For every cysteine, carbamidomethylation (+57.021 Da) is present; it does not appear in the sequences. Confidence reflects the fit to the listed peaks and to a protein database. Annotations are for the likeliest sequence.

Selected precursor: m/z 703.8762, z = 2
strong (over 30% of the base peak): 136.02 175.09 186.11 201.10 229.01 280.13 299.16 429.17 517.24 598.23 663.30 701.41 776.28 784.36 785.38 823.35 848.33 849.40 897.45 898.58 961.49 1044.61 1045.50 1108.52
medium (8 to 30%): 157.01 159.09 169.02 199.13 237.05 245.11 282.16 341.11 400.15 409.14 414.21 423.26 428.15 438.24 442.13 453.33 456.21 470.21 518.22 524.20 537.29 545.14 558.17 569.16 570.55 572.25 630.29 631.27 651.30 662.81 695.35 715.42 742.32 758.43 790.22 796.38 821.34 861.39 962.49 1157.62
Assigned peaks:
175.09: y1 +R
517.24: y5
630.29: y6 +L
701.41: y7 +A
848.33: y8 +M[+15.9949]
961.49: y9 +L
1108.52: y10 +F
186.11: b2 +QG
299.16: b3 +L
157.01: y1-18
442.13: y4-18
169.02: b2-17
282.16: b3-17
428.15: b4-18
429.17: b4-17
518.22: y5 isotope
962.49: y9 isotope
Putative IDs: {"QGLFLM[+15.9949]ALGLGDR": 0.99}
Modifications: oxidation on M6 | Chemical formula: C62H103N17O18S | Monoisotopic mass: 1405.7388 Da | Intensity explained: 32% | Bond coverage: 8 of 12 | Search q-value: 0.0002 | Order taken from the database: Q1-G2, G9-D12

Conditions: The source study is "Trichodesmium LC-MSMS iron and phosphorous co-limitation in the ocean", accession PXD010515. Species: Trichodesmium erythraeum IMS101. Conditions of this sample: strain: IMS101. The proteins were cleaved with trypsin. Data acquired on Orbitrap Fusion. The fragment scans are low resolution (about ±0.5 m/z).